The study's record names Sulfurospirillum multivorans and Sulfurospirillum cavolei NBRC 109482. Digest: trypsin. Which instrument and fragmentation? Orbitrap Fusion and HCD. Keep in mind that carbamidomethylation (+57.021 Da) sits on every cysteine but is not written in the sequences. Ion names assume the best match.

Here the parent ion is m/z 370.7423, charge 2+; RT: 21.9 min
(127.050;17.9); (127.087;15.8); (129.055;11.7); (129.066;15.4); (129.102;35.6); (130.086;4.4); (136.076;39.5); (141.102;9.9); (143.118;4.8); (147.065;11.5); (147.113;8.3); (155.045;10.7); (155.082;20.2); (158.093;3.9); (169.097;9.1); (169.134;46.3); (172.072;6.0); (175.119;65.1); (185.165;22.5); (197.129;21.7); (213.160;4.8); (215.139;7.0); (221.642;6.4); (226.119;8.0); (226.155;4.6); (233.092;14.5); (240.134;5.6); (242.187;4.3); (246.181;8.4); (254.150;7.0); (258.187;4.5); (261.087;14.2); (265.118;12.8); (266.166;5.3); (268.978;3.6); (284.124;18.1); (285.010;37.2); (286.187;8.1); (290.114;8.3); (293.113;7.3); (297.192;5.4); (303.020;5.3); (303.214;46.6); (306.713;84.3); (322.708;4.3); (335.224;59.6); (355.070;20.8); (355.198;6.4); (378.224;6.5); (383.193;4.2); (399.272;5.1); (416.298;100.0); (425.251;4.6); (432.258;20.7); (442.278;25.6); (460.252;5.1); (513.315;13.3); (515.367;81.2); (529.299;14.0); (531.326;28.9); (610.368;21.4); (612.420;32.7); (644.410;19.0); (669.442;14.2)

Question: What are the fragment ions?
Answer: 175.119 = y1 +R, 303.214 = y2 +K, 416.298 = y3 +L, 515.367 = y4 +V, 258.187 = y4++, 612.420 = y5 +P, 306.713 = y5++, 669.442 = y6 +G, 335.224 = y6++, 129.066 = b2 +AG, 226.119 = b3 +P, 158.093 = y1-NH3, 286.187 = y2-NH3, 399.272 = y3-NH3, 127.087 = internal-GP-CO, 155.082 = internal-GP, 169.134 = internal-PV-CO, 185.165 = internal-VL-CO, 197.129 = internal-PV, 213.160 = internal-VL, 242.187 = internal-LK, 254.150 = internal-GPV

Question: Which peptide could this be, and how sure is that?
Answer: AGPVLKR (99%)

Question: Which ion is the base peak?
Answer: m/z 416.298: y3, the last 3 residues (LKR), charge 1+.

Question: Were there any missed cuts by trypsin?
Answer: Total missed: 1 (after K6).

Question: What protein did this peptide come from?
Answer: Large ribosomal subunit protein uL22 (rplV, A0AA86AN90, Sulfurospirillum multivorans), residues 73 to 79.